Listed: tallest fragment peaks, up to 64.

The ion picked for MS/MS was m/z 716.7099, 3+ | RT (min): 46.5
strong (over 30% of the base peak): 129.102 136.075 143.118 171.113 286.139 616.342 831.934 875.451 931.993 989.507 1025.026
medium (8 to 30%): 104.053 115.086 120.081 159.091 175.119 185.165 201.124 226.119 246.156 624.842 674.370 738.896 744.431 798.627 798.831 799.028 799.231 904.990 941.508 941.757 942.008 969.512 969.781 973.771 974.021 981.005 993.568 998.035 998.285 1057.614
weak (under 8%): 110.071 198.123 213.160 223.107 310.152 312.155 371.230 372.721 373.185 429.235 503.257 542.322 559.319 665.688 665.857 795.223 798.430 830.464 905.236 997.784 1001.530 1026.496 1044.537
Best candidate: VADLSWEVFRDTLLEQAR
Probability: 99%
Molecular formula: C96H150N26O30
Error: +3.1 ppm
Explained intensity: 55%
Bonds covered: 13 of 17
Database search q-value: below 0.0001
Protein: Phosphomethylpyrimidine synthase (thiC, B2UN46)
Residues: 311-328
Neutral mass: 2147.108 Da
Residues whose order the peaks leave open: F9-D11, T12-L13, E15-Q16
Interpreted peaks: imm(F) = 120.081 | a2 = 143.118 | imm(W) = 159.091 | b2 = 171.113 | y1 = 175.119 | LS internal = 201.124 | y2 = 246.156 | b3 = 286.139 | RDT internal = 373.185 | y4 = 503.257 | y5 = 616.342 | y10++ = 624.842 | y11-NH3++ = 665.857 | y11++ = 674.370 | y12++ = 738.896 | y7 = 830.464 | y13++ = 831.934 | y14++ = 875.451 | y15++ = 931.993 | y16++ = 989.507 | y17++ = 1025.026

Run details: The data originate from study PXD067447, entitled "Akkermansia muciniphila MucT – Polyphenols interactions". Taxon: Akkermansia muciniphila ATCC BAA-835. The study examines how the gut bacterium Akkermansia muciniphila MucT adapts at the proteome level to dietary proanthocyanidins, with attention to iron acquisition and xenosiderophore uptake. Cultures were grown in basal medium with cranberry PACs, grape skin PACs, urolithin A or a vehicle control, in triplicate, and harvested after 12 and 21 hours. Conditions of this sample: strain: MucT (ATCC BAA-835); material: cells; medium: basal medium; treatment: vehicle control; time: 21 h. Protease for the digest: trypsin. Measured on Orbitrap Exploris 480 (HCD).